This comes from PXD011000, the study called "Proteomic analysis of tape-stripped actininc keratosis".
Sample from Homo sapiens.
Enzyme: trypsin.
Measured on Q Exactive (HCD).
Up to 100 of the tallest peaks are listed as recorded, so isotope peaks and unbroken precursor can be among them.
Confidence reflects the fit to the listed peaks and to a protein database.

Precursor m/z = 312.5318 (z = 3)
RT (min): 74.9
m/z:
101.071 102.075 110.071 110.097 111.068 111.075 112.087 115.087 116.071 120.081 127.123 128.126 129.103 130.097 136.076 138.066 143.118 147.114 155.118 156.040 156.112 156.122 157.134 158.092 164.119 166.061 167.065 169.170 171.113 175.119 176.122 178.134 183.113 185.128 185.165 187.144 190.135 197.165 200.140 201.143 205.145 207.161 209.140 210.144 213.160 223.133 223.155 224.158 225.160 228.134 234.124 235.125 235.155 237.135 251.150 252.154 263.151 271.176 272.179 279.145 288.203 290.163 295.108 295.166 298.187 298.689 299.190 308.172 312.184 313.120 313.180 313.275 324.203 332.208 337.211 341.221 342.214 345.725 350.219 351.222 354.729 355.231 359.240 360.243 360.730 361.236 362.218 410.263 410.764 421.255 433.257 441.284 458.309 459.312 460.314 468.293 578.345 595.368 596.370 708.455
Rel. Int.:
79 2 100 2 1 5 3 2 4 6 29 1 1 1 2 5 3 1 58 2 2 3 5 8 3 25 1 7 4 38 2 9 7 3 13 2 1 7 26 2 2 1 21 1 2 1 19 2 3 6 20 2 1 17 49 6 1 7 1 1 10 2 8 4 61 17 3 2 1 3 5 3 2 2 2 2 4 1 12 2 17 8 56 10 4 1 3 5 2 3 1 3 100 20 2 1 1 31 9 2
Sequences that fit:
1. [+57.0215]-AVLHVALR 70%
What each peak is:
mz,ion
101.071,a1
102.075,a1 13C
110.071,immonium H
111.075,immonium H 13C
112.087,immonium R-NH3
143.118,internal VA-CO
157.134,internal AL-CO
158.092,y1-NH3
171.113,internal VA
175.119,y1
176.122,y1 13C
185.128,internal AL
185.165,internal VL-CO
200.140,a2
201.143,a2 13C
209.140,internal HV-CO
210.144,internal HV-CO 13C
213.160,internal VL
223.155,internal LH-CO
224.158,internal LH-CO 13C
228.134,b2
237.135,internal HV
251.150,internal LH
252.154,internal LH 13C
271.176,y2-NH3
272.179,y2-NH3 13C
288.203,y2
298.187,y5²⁺
298.689,y5²⁺ 13C
299.190,y5²⁺ 13C2
308.172,internal HVA
341.221,b3
342.214,y3-NH3
350.219,internal VLH
351.222,internal VLH 13C
354.729,y6²⁺
355.231,y6²⁺ 13C
359.240,y3
360.243,y3 13C
421.255,internal LHVA
441.284,y4-NH3
458.309,y4
459.312,y4 13C
460.314,y4 13C2
468.293,p²⁺
578.345,y5-NH3
595.368,y5
596.370,y5 13C
708.455,y6